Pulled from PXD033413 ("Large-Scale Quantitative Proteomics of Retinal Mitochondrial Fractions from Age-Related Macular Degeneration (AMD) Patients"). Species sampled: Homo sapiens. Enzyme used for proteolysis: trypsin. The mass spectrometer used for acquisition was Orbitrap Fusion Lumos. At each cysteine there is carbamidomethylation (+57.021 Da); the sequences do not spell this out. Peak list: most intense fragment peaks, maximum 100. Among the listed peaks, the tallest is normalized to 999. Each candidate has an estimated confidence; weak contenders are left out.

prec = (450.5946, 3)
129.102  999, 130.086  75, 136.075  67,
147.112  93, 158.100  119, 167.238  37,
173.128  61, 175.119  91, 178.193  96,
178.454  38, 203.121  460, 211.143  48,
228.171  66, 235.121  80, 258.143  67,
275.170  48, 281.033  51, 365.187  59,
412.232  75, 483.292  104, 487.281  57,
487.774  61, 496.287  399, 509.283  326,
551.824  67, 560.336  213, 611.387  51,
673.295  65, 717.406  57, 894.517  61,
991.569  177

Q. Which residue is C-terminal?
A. K (lysine).

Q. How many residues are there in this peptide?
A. Residues: 12.

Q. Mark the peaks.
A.
y1	147.112
y2	275.170
y3	412.232
y4	509.283
y8	894.517
y9	991.569
y9++	496.287
y10++	560.336
y1-H2O	129.102
y1-NH3	130.086
y2-NH3	258.143
y9-H2O++	487.281
y9-NH3++	487.774
y10-NH3++	551.824
a2	203.121
int VK	228.171
int PH	235.121
int PGSIK	483.292

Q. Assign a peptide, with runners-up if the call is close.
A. MVKPGSIKPHQK - 99%

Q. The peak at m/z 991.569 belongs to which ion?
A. The peak at m/z 991.569 comes from y9, that is, the last 9 residues (PGSIKPHQK), charge 1+.

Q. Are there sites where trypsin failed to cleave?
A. There are none.